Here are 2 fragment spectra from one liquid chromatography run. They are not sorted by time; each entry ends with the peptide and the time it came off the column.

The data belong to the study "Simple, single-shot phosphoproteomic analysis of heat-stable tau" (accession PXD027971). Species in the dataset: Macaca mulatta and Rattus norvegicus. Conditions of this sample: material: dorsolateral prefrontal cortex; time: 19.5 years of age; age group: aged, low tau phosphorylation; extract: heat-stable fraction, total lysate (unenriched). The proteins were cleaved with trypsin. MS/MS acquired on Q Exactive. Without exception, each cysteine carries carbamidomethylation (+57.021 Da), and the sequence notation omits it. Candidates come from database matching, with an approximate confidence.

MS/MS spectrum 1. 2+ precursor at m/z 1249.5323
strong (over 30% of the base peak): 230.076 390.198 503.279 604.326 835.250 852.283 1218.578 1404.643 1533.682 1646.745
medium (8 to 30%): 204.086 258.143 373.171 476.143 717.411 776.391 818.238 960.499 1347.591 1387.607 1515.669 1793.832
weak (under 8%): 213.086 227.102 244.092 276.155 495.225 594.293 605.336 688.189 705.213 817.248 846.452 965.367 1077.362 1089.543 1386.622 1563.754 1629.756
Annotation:
ion	m/z
y12	1404.643
y13	1533.682
y5	604.326
y3	390.198
b2	230.076
y4	503.279
b7-NH3	835.250
b7	852.283
y10	1218.578
y13-H2O	1515.669
y8	960.499
y6	717.411
b4	476.143
y3-NH3	373.171
y2-H2O	258.143
y15	1793.832
y12-NH3	1387.607
b6	705.213
internal EN	244.092
y9	1089.543
y12-H2O	1386.622
y14-NH3	1629.756
b6-NH3	688.189
y7	846.452
b8	965.367
y2	276.155
Candidates, best first:
- DNMDDNFLEGEEENELTLNEK (confidence 0.99)
Recorded at 131.2 min

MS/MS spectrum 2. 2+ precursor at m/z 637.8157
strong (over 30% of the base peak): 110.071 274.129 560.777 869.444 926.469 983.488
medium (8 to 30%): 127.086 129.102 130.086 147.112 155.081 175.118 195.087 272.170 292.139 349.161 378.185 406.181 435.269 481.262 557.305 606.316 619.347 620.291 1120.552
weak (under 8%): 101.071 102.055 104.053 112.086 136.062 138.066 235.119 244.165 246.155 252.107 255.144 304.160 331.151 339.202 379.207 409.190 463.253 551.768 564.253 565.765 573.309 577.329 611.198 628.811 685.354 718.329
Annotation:
ion	m/z
y10	983.488
b3-H2O	274.129
y11++	560.777
immonium H	110.071
y9	926.469
y8	869.444
y11	1120.552
y5	557.305
a2	127.086
b3	292.139
internal HG	195.087
b5	406.181
b4	349.161
y1	175.118
b2	155.081
y2	272.170
y7-NH3++	378.185
b8	718.329
prec-H2O++	628.811
immonium R-NH3	112.086
internal HGG	252.107
y2-NH3	255.144
immonium Q	101.071
y11-H2O++	551.768
y6	685.354
internal PH	235.119
b4-H2O	331.151
Candidates, best first:
- GPHGGPSQPTSPR (confidence 0.99)
Recorded at 34.2 min